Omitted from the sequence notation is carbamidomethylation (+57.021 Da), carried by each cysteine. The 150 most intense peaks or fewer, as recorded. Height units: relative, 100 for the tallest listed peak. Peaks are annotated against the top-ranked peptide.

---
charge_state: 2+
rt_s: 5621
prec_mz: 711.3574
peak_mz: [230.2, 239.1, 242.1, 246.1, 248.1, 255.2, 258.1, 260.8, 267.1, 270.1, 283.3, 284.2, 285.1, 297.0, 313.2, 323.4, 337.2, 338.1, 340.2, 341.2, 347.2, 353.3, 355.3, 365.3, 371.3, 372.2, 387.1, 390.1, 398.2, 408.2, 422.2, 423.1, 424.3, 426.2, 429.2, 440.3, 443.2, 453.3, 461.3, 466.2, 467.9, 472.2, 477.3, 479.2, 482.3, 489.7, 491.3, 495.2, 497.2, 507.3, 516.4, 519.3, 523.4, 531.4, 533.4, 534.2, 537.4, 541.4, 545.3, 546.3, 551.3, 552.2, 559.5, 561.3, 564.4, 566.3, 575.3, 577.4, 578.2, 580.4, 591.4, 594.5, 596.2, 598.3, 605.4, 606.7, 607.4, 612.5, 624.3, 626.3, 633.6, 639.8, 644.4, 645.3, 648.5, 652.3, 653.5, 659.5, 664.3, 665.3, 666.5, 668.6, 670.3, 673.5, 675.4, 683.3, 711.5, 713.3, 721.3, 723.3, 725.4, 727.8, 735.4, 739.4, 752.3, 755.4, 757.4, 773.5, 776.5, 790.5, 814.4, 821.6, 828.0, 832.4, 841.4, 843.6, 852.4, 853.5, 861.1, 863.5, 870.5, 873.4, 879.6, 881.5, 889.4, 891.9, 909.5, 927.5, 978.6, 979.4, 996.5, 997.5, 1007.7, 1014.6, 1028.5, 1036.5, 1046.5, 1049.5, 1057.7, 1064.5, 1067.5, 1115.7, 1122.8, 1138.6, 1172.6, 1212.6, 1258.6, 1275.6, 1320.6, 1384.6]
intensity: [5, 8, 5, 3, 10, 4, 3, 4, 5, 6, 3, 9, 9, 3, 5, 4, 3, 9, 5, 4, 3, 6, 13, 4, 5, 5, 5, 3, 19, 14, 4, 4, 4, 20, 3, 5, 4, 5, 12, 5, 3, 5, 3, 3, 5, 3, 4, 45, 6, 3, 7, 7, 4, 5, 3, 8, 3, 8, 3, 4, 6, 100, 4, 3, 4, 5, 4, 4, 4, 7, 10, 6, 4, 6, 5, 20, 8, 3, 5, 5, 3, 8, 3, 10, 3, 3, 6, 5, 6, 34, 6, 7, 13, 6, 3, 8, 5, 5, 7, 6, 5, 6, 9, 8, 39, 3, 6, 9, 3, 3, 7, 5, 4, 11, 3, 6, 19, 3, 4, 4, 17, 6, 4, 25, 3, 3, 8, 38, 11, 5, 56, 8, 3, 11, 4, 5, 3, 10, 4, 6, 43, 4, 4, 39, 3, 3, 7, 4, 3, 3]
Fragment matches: y2 at 248.1, y3 at 408.2, y4 at 495.2, y5 at 552.2, y6 at 665.3, y7 at 752.3, y8 at 881.5, y9 at 996.5, y10 at 1067.5, y11 at 1138.6, b3 at 284.2, b4 at 355.3, b5 at 426.2, b6 at 541.4, b7 at 670.3, b8 at 757.4, b9 at 870.5, b10 at 927.5, b11 at 1014.6, b13 at 1275.6, y2-H2O at 230.2, y7-NH3 at 735.4, y10-H2O at 1049.5, b4-H2O at 337.2, b7-H2O at 652.3, b8-H2O at 739.4, b9-H2O at 852.4, b10-H2O at 909.5, a5 at 398.2, y5-H2O or y10++ at 534.2, b9-H2O iso1 at 853.5, y9 iso1 at 997.5
First choice: GLLAADESIGSCTK (prob. 0.99)
Modified residues: only the fixed ones; Chemical formula: C58H100N16O23S; Theoretical neutral mass: 1420.6868 Da; Mass error: +9.5 ppm; Explained intensity: 52%; Backbone bonds with an ion: 11 of 13; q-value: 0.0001; Observed mass: 1420.700 Da

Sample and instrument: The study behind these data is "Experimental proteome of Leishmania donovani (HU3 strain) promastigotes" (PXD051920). The sample originates from Leishmania donovani. Recorded for this sample: strain: HU3; material: promastigote cells; time: mid-logarithmic growth phase; medium: RPMI with 10% fetal bovine serum and hemin. The proteins underwent trypsin digestion. Instrument = LTQ Orbitrap Velos. MS2 resolution: low (0.5 m/z tolerance).